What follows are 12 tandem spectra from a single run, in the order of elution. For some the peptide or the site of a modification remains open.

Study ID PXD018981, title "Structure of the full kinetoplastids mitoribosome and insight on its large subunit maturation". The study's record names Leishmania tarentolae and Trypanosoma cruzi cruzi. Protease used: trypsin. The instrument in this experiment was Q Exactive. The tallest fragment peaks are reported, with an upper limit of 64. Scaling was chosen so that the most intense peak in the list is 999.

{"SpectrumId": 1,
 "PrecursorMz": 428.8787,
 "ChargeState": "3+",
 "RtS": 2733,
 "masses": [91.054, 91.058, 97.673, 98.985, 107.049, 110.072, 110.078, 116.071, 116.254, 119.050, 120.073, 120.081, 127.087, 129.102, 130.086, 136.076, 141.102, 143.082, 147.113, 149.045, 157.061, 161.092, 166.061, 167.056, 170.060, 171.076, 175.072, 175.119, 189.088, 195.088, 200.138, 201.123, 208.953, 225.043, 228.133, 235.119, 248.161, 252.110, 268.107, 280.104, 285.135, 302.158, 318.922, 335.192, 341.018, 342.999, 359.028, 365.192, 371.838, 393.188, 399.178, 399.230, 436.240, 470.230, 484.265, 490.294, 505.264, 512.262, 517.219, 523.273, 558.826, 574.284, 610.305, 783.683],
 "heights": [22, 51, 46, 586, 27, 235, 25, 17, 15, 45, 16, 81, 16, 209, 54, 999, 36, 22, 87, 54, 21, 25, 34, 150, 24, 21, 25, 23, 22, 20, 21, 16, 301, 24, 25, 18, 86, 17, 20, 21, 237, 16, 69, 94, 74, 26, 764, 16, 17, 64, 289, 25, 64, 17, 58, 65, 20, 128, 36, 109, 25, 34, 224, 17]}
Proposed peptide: FHNLYSSTSTK (near certain, 99%)
Modified residues: none
Calculated monoisotopic mass: 1283.6146 Da
Cleavages seen: 9 of 10
Measured neutral mass: 1283.614 Da
Residues the ladder does not order: F1-H2
Peak assignments:
mz,ion
136.076,imm Y
399.178,b3
285.135,b2
110.072,imm H
610.305,y6
129.102,y1-H2O
512.262,b4
523.273,y5
335.192,y3
147.113,y1
248.161,y2
120.081,imm F
436.240,y4
484.265,a4
130.086,y1-NH3
175.072,int SS
228.133,int NL
161.092,int ST-CO
189.088,int ST
171.076,int ST-H2O
157.061,int SS-H2O
200.138,int NL-CO
505.264,y5-H2O
116.071,y2-NH3++
252.110,int HN
365.192,int HNL

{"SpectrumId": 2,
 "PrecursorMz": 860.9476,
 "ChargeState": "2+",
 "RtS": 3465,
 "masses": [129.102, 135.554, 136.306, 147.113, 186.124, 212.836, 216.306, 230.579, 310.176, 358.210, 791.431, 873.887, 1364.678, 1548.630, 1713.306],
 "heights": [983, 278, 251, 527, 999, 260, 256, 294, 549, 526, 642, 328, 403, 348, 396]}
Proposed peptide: GKTAAGSSGVNPGEVVYK (very likely, 90%)
Modified residues: none
Calculated monoisotopic mass: 1719.8792 Da
Cleavages seen: 5 of 17
Source protein: Uncharacterized protein (LtaPh_3307500, A0A640KQZ2)
Measured neutral mass: 1719.881 Da
Residues the ladder does not order: G1-K2, T3-A4, A5-N11, P12-V16
Peak assignments:
mz,ion
186.124,b2
129.102,y1-H2O
791.431,y7
310.176,y2
147.113,y1
358.210,b4

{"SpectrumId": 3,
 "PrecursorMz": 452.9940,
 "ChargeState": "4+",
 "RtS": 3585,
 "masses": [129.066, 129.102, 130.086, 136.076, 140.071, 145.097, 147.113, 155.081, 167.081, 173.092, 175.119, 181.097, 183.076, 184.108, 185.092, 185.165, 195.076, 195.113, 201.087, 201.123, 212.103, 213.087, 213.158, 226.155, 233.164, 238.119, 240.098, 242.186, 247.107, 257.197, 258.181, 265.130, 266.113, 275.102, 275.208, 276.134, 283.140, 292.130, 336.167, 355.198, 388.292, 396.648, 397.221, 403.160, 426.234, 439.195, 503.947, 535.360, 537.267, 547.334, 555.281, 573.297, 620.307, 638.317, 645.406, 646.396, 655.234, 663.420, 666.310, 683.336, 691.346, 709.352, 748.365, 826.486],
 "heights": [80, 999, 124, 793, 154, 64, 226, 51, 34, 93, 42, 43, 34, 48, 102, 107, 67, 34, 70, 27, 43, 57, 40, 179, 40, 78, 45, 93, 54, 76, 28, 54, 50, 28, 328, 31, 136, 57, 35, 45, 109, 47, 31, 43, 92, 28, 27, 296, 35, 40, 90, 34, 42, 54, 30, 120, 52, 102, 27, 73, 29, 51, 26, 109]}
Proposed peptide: QTAPKEAEQYQFIKK (very likely, 90%)
Modified residues: none
Calculated monoisotopic mass: 1807.9468 Da
Cleavages seen: 6 of 14
Source protein: Uncharacterized protein (LtaPh_3629800, A0A640KV11)
Measured neutral mass: 1807.947 Da
Residues the ladder does not order: Q1-Q9
Peak assignments:
mz,ion
129.102,y1-H2O
136.076,imm Y
275.208,y2
535.360,y4
147.113,y1
226.155,int PK
283.140,b3-H2O
130.086,y1-NH3
646.396,y5-NH3
388.292,y3
826.486,y6
663.420,y5
173.092,int TA
242.186,int IK
426.234,int APKE
555.281,int PKEAE
257.197,y2-H2O
683.336,int PKEAEQ
201.087,int EA
145.097,int TA-CO
292.130,int QY
213.087,b2-NH3
638.317,b6-NH3
709.352,b7-NH3
155.081,int TA-H2O
355.198,int PKE
212.103,b2-H2O
183.076,int EA-H2O
276.134,int QF
439.195,int YQF
258.181,y2-NH3

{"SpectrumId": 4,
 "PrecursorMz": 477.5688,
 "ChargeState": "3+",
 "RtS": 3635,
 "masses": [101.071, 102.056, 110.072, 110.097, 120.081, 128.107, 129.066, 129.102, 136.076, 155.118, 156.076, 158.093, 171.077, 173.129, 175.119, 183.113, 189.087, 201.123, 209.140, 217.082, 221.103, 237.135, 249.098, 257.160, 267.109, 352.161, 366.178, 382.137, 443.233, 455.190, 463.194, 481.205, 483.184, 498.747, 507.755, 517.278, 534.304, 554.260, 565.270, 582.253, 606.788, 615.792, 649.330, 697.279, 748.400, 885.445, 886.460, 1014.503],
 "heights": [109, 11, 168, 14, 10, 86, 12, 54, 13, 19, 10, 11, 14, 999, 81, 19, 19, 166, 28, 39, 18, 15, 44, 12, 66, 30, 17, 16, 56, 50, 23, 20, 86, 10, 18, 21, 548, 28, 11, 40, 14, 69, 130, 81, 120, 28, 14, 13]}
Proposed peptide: TVTDEHVDPYVR (near certain, 99%)
Modified residues: none
Calculated monoisotopic mass: 1429.6838 Da
Cleavages seen: 8 of 11
Source protein: Uncharacterized protein (LtaPh_2719700, A0A640KKQ5)
Measured neutral mass: 1429.685 Da
Residues the ladder does not order: T1-V2, P9-V11
Peak assignments:
mz,ion
173.129,a2
534.304,y4
110.072,imm H
201.123,b2
649.330,y5
748.400,y6
483.184,int TDEH
175.119,y1
615.792,y10++
267.109,int EH
443.233,y7++
249.098,int EH-H2O
217.082,int TD
352.161,int HVD
209.140,int HV-CO
517.278,y4-NH3
481.205,int DEHV
189.087,int TD-CO
183.113,b2-H2O
507.755,y8++
366.178,int EHV
382.137,int DEH
237.135,int HV
606.788,y10-H2O++
136.076,imm Y
1014.503,y8
257.160,y2-NH3
565.270,y9++
158.093,y1-NH3
102.056,imm E
498.747,y8-H2O++

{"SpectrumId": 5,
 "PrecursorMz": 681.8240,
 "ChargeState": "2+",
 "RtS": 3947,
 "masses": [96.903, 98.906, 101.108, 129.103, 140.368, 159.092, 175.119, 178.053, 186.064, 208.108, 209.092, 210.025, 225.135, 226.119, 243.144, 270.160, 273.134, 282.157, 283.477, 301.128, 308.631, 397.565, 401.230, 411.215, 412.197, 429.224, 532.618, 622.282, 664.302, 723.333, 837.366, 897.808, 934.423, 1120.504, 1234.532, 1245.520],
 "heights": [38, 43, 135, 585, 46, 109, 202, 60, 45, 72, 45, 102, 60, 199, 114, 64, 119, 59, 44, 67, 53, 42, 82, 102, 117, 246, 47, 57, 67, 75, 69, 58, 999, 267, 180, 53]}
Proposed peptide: KNWPNTGMGMAR (near certain, 99%)
Modified residues: none
Calculated monoisotopic mass: 1361.6333 Da
Cleavages seen: 7 of 11
Source protein: Large ribosomal subunit protein uL4m (LtaPh_1112600, A0A640KBE3)
Measured neutral mass: 1361.633 Da
Residues the ladder does not order: G7-A11
Peak assignments:
mz,ion
934.423,y9
1120.504,y10
429.224,b3
175.119,y1
226.119,b2-NH3
1234.532,y11
101.108,a1
273.134,int NW-CO
412.197,b3-NH3
243.144,b2
159.092,imm W
411.215,b3-H2O
401.230,a3
723.333,y7
837.366,y8
301.128,int NW
225.135,b2-H2O
622.282,y6

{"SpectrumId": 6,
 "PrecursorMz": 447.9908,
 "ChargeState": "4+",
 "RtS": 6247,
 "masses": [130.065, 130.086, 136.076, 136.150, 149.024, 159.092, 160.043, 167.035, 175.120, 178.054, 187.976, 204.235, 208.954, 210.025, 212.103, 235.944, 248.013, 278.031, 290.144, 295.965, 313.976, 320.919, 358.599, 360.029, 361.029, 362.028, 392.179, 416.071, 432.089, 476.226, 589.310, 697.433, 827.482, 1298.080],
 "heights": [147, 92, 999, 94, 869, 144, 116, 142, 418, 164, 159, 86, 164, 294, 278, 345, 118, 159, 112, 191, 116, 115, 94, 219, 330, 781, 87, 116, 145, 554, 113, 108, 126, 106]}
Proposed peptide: RKELGLEPNYLWDR (very likely, 90%)
Modified residues: none
Calculated monoisotopic mass: 1787.9319 Da
Cleavages seen: 5 of 13
Source protein: Uncharacterized protein (LtaPh_2117000, A0A640KFB9)
Measured neutral mass: 1787.934 Da
Residues the ladder does not order: R1-L6, E7-Y10
Peak assignments:
mz,ion
136.076,imm Y
476.226,y3
175.120,y1
159.092,imm W
589.310,y4
290.144,y2
697.433,b6

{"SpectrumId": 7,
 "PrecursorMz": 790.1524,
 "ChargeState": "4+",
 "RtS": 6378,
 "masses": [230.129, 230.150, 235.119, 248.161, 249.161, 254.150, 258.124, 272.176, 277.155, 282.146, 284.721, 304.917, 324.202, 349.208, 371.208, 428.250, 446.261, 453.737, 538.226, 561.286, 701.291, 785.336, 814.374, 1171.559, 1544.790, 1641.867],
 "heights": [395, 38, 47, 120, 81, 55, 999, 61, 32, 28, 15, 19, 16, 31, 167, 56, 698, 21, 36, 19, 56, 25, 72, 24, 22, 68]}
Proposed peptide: AWLYEDGVHPHAEKNPRPLVWTDPTTK (toss-up, 60%)
Measured neutral mass: 3156.580 Da
Peak assignments:
mz,ion
258.124,b2
446.261,y4
230.129,a2
371.208,b3
248.161,y2
249.161,int LY-CO
428.250,y4-H2O
235.119,int HP
230.150,y2-H2O
277.155,int LY
349.208,y3
561.286,y5

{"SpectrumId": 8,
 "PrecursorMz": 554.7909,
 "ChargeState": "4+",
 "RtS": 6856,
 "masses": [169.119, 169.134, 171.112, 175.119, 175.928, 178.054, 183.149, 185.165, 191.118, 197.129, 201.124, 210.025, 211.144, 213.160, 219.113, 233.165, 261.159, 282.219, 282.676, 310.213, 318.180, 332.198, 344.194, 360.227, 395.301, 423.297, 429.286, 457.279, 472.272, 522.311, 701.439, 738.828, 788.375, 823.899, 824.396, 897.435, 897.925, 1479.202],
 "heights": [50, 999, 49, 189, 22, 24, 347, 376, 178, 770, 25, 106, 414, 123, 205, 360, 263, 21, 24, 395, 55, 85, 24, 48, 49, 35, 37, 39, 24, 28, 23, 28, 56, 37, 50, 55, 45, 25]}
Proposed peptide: LPVIFAVENNHFGMGTSARR (very likely, 90%)
Modified residues: none
Calculated monoisotopic mass: 2215.1320 Da
Cleavages seen: 6 of 19
Source protein: pyruvate dehydrogenase (acetyl-transferring) (LtaPh_1813400, A0A640KF87)
Measured neutral mass: 2215.134 Da
Residues the ladder does not order: L1-P2, V7-R19
Peak assignments:
mz,ion
211.144,b2
310.213,b3
183.149,a2
175.119,y1
332.198,int IFA
788.375,y14++
318.180,int FAV
897.435,y16++
824.396,y15++ isotope
395.301,a4
360.227,int VIF
457.279,int PVIF
823.899,y15++
423.297,b4
282.219,a3

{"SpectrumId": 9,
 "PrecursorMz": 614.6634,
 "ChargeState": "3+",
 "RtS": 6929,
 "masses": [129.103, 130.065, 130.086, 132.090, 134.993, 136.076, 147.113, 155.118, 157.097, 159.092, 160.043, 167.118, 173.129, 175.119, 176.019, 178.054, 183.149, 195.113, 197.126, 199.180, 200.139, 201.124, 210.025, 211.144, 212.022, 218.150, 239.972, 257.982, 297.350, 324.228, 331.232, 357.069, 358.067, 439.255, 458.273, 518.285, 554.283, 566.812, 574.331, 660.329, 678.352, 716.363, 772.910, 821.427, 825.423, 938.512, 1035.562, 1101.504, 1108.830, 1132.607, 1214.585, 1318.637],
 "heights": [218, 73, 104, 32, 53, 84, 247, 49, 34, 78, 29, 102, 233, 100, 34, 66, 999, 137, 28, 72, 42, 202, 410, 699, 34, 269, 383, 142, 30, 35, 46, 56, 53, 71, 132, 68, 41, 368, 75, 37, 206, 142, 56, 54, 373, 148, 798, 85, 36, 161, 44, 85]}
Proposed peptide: LSPLIDDTAARDGWLAK (near certain, 99%)
Modified residues: none
Calculated monoisotopic mass: 1840.9683 Da
Cleavages seen: 8 of 16
Source protein: Uncharacterized protein (LtaPh_3007200, A0A640KLP6)
Measured neutral mass: 1840.968 Da
Residues the ladder does not order: L1-S2, D6-D12, G13-W14
Peak assignments:
mz,ion
218.150,y2
147.113,y1
173.129,a2
129.103,y1-H2O
201.124,b2
716.363,y13++
130.086,y1-NH3
1318.637,y12
159.092,imm W
574.331,y5
772.910,y14++
821.427,y15++
331.232,y3
200.139,y2-H2O

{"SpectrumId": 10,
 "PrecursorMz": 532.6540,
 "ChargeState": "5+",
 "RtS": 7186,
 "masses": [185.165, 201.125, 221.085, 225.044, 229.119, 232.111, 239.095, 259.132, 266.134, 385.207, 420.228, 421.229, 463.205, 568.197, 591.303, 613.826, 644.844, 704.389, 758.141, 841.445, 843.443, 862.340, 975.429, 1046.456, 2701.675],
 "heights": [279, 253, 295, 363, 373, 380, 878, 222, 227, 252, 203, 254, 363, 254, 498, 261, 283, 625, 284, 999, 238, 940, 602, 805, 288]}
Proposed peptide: FFAHDEDLAC[Carbamidomethyl]VEGDLVHIKQC[Carbamidomethyl]R (very likely, 90%)
Modified residues: carbamidomethylation on C10 and carbamidomethylation on C21
Calculated monoisotopic mass: 2658.2319 Da
Cleavages seen: 7 of 21
Measured neutral mass: 2658.234 Da
Residues the ladder does not order: F1-D7, C10-V16, Q20-R22
Peak assignments:
mz,ion
841.445,y6
862.340,b7
1046.456,b9
704.389,y5
975.429,b8
591.303,y4
232.111,y3++
229.119,int DL
463.205,y3
421.229,y6++
201.125,int DL-CO
385.207,int GDLV

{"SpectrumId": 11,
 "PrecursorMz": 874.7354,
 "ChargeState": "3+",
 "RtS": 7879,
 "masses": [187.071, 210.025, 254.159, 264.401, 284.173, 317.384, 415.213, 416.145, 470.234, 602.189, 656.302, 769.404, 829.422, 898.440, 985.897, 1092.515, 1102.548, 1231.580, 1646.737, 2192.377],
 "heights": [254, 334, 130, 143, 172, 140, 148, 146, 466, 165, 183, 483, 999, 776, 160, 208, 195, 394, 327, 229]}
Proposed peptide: RPTDWLEFGEGGADDFPYVDAHK (very likely, 90%)
Modified residues: none
Calculated monoisotopic mass: 2621.1823 Da
Cleavages seen: 9 of 22
Source protein: Uncharacterized protein (LtaPh_3315600, A0A640KQV2)
Measured neutral mass: 2621.184 Da
Residues the ladder does not order: R1-P2, T3-D4, W5-L6, F8-G9, G11-D15, P17-A21, H22-K23
Peak assignments:
mz,ion
829.422,y7
898.440,b7
769.404,b6
470.234,b4
1231.580,b10
1646.737,b15
187.071,int GE
1102.548,b9
284.173,y2
415.213,y7++
254.159,b2

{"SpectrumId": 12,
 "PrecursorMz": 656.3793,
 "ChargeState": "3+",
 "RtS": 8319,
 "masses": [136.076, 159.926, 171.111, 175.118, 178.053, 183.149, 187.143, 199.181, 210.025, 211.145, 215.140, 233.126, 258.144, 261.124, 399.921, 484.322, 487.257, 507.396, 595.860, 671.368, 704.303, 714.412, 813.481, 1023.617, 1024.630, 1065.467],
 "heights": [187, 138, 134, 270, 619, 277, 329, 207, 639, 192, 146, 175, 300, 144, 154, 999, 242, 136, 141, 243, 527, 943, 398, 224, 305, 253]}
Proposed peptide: IGSLLLMDTPLVTEPLVR (very likely, 90%)
Modified residues: none
Calculated monoisotopic mass: 1966.1173 Da
Cleavages seen: 6 of 17
Source protein: Uncharacterized protein (LtaPh_1706900, A0A640KEJ8)
Measured neutral mass: 1966.116 Da
Residues the ladder does not order: I1-G2, L4-T9, P10-L11, T13-V17
Peak assignments:
mz,ion
714.412,y6
813.481,y7
258.144,b3
175.118,y1
1023.617,y9
171.111,b2